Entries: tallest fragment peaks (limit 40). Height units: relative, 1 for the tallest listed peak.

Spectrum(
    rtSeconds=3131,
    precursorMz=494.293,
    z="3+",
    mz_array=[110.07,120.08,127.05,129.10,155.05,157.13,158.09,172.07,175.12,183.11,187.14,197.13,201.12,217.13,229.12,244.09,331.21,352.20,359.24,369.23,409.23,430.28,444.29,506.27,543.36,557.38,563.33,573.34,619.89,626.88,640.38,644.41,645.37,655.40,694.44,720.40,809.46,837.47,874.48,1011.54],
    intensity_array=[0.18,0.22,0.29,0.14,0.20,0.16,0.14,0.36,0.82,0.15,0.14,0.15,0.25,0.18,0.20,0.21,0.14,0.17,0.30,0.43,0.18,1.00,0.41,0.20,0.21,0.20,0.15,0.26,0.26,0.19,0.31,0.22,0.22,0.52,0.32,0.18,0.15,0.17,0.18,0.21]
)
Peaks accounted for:
175.12 y1
359.24 y3
430.28 y4
543.36 y5
644.41 y6
563.33 y10^2+
619.89 y11^2+
655.40 y12^2+
172.07 b2
837.47 b8
158.09 y1-NH3
155.05 b2-NH3
645.37 b13-NH3^2+
809.46 a8
Hits:
* GNALRLPDTLAALR (prob. 0.99)
Elemental formula: C64H113N21O19; Calculated mass: 1479.8522 Da; Share of listed intensity explained: 46%; Bonds covered: 8 of 13; Precursor neutral mass: 1479.857 Da

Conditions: The sample was obtained from Streptomyces peucetius subsp. caesius. The industrial Streptomyces peucetius strain G001 was engineered with aclarubicin and rhodomycin pathway genes and a dnrS deletion to produce N,N-dimethylated anthracyclines. Label-free quantitative proteomics of the engineered strain MAG304, grown in E1 medium and harvested after 2, 3 or 4 days, was used to check whether the P450 DoxA is abundant enough. Digestion was done with trypsin. Instrument used: Q Exactive HF. Fragmentation used: HCD.